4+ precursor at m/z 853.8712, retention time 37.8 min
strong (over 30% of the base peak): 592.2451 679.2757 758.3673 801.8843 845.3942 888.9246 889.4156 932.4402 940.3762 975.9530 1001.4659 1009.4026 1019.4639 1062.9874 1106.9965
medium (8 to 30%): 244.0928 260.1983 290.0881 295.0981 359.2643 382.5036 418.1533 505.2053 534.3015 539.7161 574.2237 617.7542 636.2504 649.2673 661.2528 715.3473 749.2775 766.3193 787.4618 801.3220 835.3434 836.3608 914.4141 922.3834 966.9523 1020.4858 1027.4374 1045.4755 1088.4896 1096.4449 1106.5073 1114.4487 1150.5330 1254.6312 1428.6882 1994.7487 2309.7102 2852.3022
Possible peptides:
1) DKSSSSSSSSSSSSSSSSSSSSSSSGADHGELEVLK [near certain, 99%]
Modifications: none | Precursor error: +1.2 ppm | Matched intensity: 63% | Cleavages seen: 18 of 35 | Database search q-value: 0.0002 | Neutral mass: 3411.456 Da | Residues the ladder does not order: D1-S8, S25-H29, G30-E33, L35-K36
Interpreted peaks:
int GAD 244.0928
y2+ 260.1983
y3+ 359.2643
b11-H2O++ 505.2053
b13-H2O++ 592.2451
b14-NH3++ 636.2504
b15-H2O++ 679.2757
y15++ 758.3673
b8+ 766.3193
y7+ 787.4618
y16++ 801.8843
b9-H2O+ 835.3434
y17++ 845.3942
y18++ 888.9246
b10-H2O+ 922.3834
y19++ 932.4402
b10+ 940.3762
y20-H2O++ 966.9523
y20++ 975.9530
b11-H2O+ 1009.4026
y21++ 1019.4639
b11+ 1027.4374
y22++ 1062.9874
b12-H2O+ 1096.4449
y23++ 1106.5073
b12+ 1114.4487
y12+ 1254.6312
y14+ 1428.6882

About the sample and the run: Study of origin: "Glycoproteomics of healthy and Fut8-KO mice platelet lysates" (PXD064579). Sample from Mus musculus. Conditions of this sample: material: platelet lysate; extract: HILIC glycopeptide enrichment of tryptic peptides. Cleaved with trypsin. MS2 spectra: HCD, acquired on Orbitrap Exploris 480.